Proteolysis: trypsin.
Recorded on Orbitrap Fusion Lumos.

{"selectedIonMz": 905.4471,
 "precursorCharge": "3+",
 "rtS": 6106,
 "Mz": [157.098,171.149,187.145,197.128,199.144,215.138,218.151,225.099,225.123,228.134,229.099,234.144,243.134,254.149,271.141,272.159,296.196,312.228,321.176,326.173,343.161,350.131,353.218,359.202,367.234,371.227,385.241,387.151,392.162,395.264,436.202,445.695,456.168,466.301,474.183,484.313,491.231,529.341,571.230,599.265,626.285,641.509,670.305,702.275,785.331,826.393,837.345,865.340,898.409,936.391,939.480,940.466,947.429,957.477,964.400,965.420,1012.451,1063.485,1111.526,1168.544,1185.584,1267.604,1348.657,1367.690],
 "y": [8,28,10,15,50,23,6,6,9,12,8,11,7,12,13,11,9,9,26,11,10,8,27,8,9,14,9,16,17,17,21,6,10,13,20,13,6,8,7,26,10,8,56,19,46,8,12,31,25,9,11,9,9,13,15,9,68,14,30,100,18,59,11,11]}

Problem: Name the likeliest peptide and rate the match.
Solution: VVITAPSSDSPMYVVGVNLDAYDSSK - 99%

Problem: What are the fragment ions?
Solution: y2 at 234.144; y3 at 321.176; y4 at 436.202; y5 at 599.265; y6 at 670.305; y7 at 785.331; y8 at 898.409; y9 at 1012.451; y10 at 1111.526; y11 at 1168.544; y12 at 1267.604; b2 at 199.144; b3 at 312.228; b5 at 484.313; b10 at 957.477; b12 at 1185.584; b13 at 1348.657; b4-H2O at 395.264; b5-H2O at 466.301; b10-H2O at 939.480; a2 at 171.149; VG internal at 157.098; IT-CO internal at 187.145; IT-H2O internal at 197.128; IT internal at 215.138; NL internal at 228.134; PM internal at 229.099; GVN internal at 271.141; NLD internal at 343.161; DAY internal at 350.131; VITA internal at 385.241; PSSD internal at 387.151; PMY internal at 392.162; PSSDS internal at 474.183; PMYV internal at 491.231